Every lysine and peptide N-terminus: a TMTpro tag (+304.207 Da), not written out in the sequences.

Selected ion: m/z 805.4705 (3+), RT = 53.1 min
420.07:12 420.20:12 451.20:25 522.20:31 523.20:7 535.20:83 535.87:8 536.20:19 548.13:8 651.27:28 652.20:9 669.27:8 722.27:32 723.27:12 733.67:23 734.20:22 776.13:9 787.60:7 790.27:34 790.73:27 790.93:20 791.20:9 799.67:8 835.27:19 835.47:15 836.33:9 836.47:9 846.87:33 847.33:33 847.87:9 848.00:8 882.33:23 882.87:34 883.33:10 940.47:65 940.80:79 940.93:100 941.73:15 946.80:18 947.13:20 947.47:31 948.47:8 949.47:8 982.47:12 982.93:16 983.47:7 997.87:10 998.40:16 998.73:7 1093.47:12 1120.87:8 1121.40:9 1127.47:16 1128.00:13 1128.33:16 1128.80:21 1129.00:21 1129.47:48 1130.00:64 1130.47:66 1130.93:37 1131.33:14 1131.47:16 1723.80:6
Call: DDPSVSKEILAEAK (confidence 99%)
Modified residues: only the fixed ones
Formula: C88[13C]21H183N19[15N]6O34
Calculated monoisotopic mass: 2413.3886 Da
Precursor error: +0.4 ppm
Share of listed intensity explained: 40%
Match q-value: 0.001
From protein: Immunoglobulin G-binding protein A (spa, P38507)
Taxon: Staphylococcus aureus
Order not fixed by the main ion series: P3-K7
Fragment matches: 451.20 = y1; 522.20 = y2; 651.27 = y3; 722.27 = y4; 835.27 = y5; 948.47 = y6; 940.93 = y12(2+); 998.40 = y13(2+); 420.20 = b1; 535.20 = b2; 669.27 = b7(2+); 733.67 = b8(2+); 790.27 = b9(2+); 846.87 = b10(2+); 882.87 = b11(2+); 947.47 = b12(2+); 982.93 = b13(2+); 799.67 = precursor-H2O(3+); 523.20 = y2+i; 652.20 = y3+i; 723.27 = y4+i

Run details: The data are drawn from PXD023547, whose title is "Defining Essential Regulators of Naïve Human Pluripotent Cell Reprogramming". Source organism: Homo sapiens. Conditions of this sample: material: pluripotent stem cell chromatin; extract: anti-PCGF3+5 chromatin immunoprecipitation (RIME). Enzymatic digestion was performed using trypsin. Note that the data were acquired on Orbitrap Fusion Lumos with CID fragmentation. Fragments were measured at unit resolution, so match them within 0.5 m/z.